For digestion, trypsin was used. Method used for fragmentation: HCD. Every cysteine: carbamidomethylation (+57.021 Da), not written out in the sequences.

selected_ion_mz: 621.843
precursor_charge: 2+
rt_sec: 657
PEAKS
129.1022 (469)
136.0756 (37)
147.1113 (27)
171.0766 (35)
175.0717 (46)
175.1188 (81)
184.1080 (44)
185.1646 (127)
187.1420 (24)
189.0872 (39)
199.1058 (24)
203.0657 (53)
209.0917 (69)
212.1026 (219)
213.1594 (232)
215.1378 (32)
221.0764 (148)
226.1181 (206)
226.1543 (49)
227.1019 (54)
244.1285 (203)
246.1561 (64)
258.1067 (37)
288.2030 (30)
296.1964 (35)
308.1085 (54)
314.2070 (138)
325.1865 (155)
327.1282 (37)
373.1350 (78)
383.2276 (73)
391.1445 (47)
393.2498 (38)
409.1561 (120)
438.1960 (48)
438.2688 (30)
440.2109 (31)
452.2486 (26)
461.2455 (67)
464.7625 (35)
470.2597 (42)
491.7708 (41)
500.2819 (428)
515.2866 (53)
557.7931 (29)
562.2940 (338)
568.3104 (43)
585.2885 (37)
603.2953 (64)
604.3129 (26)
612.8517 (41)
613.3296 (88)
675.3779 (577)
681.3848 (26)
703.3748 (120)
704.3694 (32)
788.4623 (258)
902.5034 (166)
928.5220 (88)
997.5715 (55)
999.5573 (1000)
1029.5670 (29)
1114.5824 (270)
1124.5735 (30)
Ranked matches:
  KDPNIITNTAR | 0.99
Calculated mass: 1241.6728 Da
Explained intensity: 63%
Order not shown by the fragments: N8-T9
Peak annotations: 999.5573 (y9); 675.3779 (y6); 500.2819 (y9^2); 562.2940 (y5); 1114.5824 (y10); 788.4623 (y7); 212.1026 (int. PN); 226.1181 (b2-18); 244.1285 (b2); 902.5034 (y8); 325.1865 (int. PNI); 613.3296 (prec-17^2); 175.1188 (y1); 461.2455 (y4); 246.1561 (y2); 227.1019 (b2-17); 438.1960 (b4-17); 184.1080 (int. PN-28); 568.3104 (b5); 491.7708 (y9-17^2); 327.1282 (int. DPN); 215.1378 (int. IT); 440.2109 (int. DPNI); 438.2688 (int. PNII); 557.7931 (y10^2); 187.1420 (int. IT-28)